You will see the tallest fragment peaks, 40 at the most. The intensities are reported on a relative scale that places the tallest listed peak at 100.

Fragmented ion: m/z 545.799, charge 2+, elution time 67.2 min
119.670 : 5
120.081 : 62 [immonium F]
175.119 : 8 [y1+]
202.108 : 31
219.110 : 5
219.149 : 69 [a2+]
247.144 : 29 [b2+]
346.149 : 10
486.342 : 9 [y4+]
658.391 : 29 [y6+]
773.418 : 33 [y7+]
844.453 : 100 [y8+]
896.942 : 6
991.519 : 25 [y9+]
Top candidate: VFADGDVIVR (99%)
PTMs: none
Elemental formula: C49H79N13O15
Theoretical neutral mass: 1089.5819 Da
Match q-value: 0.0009
Protein's organism: Hypsibius exemplaris
Measured neutral mass: 1089.583 Da
Order not fixed by the main ion series: G5-D6, V7-V9

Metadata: Organisms in this study: Ramazzottius varieornatus and Hypsibius exemplaris. Sample conditions: material: storage cells; treatment: starved 48 h. The peptides come from proteins digested with trypsin. Fragmentation by HCD; spectra measured on Orbitrap Exploris 480.